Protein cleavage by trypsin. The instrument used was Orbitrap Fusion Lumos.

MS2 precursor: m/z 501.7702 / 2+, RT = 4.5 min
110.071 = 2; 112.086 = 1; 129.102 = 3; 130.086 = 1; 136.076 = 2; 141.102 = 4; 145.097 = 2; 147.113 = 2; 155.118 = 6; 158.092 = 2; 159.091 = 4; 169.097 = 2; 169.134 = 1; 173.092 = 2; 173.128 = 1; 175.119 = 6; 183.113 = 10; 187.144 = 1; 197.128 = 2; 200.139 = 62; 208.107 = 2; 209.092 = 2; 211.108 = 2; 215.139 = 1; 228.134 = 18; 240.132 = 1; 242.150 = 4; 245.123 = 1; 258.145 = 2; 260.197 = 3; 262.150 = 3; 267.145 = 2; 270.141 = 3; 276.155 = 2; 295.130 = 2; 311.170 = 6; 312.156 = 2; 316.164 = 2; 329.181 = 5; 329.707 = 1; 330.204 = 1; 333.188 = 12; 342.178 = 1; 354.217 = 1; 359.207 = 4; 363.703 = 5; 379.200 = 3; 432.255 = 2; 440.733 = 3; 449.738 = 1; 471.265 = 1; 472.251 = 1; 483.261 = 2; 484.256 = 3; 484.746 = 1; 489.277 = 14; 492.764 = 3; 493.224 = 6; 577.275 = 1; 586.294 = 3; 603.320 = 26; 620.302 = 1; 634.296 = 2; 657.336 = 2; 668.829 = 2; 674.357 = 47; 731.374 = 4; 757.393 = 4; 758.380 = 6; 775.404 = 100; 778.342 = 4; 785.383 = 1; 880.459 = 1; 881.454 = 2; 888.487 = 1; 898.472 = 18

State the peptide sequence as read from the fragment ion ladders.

The 2+ precursor at m/z 501.7702 corresponds to a neutral mass of 1001.526 Da.

The y-ion series, read from the C-terminus, with a start of 19.018 (water plus a proton):
y1 175.119: +156.101 = R
y2 262.150: +87.031 = S
y3 333.188: +71.038 = A
y4 432.255: +99.067 = V
y5 489.277: +57.022 = G
y6 603.320: +114.043 = N
y7 674.357: +71.037 = A
y8 775.404: +101.047 = T
y9 888.487: +113.083 = L/I
Step from the last y ion to MH+: 114.05 = N

Starting from a proton (1.007), the b series reads from the N-terminus:
b2 228.134: +227.127 = possibly A + R, or L/I + N, or Q + V
b3 329.181: +101.047 = T

The peptide that matches is NLTANGVASR, with a calculated mass of 1001.525 Da. These steps cannot tell L from I.

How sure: 99%
Annotated peaks: 112.086 [imm(R-NH3)] | 145.097 [int(TA-CO)] | 158.092 [y1-NH3+] | 173.092 [int(TA)] | 175.119 [y1+] | 187.144 [int(LT-CO)] | 197.128 [int(LT-H2O)] | 200.139 [a2+] | 211.108 [b2-NH3+] | 215.139 [int(LT)] | 228.134 [b2+] | 240.132 [int(VAS-H2O)] | 245.123 [y2-NH3+] | 258.145 [int(VAS)] | 262.150 [y2+] | 311.170 [b3-H2O+] | 312.156 [b3-NH3+] | 316.164 [y3-NH3+] | 329.181 [b3+] | 333.188 [y3+] | 342.178 [int(ANGV)] | 379.200 [y8-H2O++] | 432.255 [y4+] | 471.265 [y5-H2O+] | 472.251 [y5-NH3+] | 489.277 [y5+] | 492.764 [p-H2O++] | 586.294 [y6-NH3+] | 603.320 [y6+] | 657.336 [y7-NH3+] | 674.357 [y7+] | 757.393 [y8-H2O+] | 758.380 [y8-NH3+] | 775.404 [y8+] | 888.487 [y9+]